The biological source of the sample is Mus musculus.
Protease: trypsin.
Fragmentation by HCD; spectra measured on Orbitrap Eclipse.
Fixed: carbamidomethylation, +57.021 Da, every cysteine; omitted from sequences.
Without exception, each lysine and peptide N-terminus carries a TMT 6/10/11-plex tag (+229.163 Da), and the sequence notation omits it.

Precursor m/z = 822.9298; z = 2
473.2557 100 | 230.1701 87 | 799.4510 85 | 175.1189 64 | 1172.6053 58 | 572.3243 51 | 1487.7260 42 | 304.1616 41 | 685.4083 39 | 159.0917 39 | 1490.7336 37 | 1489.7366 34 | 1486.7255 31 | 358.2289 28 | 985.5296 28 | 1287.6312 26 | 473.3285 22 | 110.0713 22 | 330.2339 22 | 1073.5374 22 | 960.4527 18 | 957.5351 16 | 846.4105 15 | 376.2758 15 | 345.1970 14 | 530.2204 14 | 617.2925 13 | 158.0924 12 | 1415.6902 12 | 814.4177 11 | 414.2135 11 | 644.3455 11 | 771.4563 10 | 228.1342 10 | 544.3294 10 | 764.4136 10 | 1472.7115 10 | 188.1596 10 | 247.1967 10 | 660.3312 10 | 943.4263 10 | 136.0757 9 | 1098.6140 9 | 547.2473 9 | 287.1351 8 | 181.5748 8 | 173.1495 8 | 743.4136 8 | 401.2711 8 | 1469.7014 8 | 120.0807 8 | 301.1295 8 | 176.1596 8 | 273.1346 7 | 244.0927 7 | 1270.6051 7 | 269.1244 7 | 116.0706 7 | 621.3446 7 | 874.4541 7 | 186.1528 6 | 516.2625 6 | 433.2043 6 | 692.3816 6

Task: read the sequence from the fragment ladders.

Neutral precursor mass: 1643.845 Da, from m/z 822.9298 at charge 2+.

y ladder, read from the C-terminal end, beginning with water plus a proton (19.018):
y1 175.1189: +156.1011 = R
y2 304.1616: +129.0427 = E
y3 433.2043: +129.0427 = E
y4 547.2473: +114.0430 = N
y5 660.3312: +113.0839 = L/I
y6 846.4105: +186.0793 = W
y7 960.4527: +114.0422 = N
y8 1073.5374: +113.0847 = L/I
y9 1172.6053: +99.0679 = V
y10 1287.6312: +115.0259 = D
Last y -> MH+ (whole peptide): 357.22 = Q with the terminal +229.16

b ladder as read from the N-terminus, with a proton (1.007) as the base:
b1 358.2289: +357.2216 = Q with the terminal +229.16
b2 473.2557: +115.0268 = D
b3 572.3243: +99.0686 = V
b4 685.4083: +113.0840 = L/I
b5 799.4510: +114.0427 = N
b6 985.5296: +186.0786 = W
b7 1098.6140: +113.0844 = L/I

Answer: the peptide is QDVLNWLNEER, with calculated mass 1643.847 Da. Note that the steps do not separate L from I.

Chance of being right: 0.99
Fragment matches: 158.0924 y1-NH3, 159.0917 Imm-W, 175.1189 y1, 228.1342 int(LN), 230.1701 cleaved tag, 244.0927 int(NE), 273.1346 int(NW-CO), 287.1351 y2-NH3, 301.1295 int(NW), 304.1616 y2, 330.2339 a1, 358.2289 b1, 414.2135 int(LNW), 433.2043 y3, 473.2557 b2, 530.2204 y4-NH3, 544.3294 a3, 547.2473 y4, 572.3243 b3, 660.3312 y5, 685.4083 b4, 771.4563 a5, 799.4510 b5, 814.4177 p-NH3 2+, 846.4105 y6, 943.4263 y7-NH3, 957.5351 a6, 960.4527 y7, 985.5296 b6, 1073.5374 y8, 1098.6140 b7, 1172.6053 y9, 1270.6051 y10-NH3, 1287.6312 y10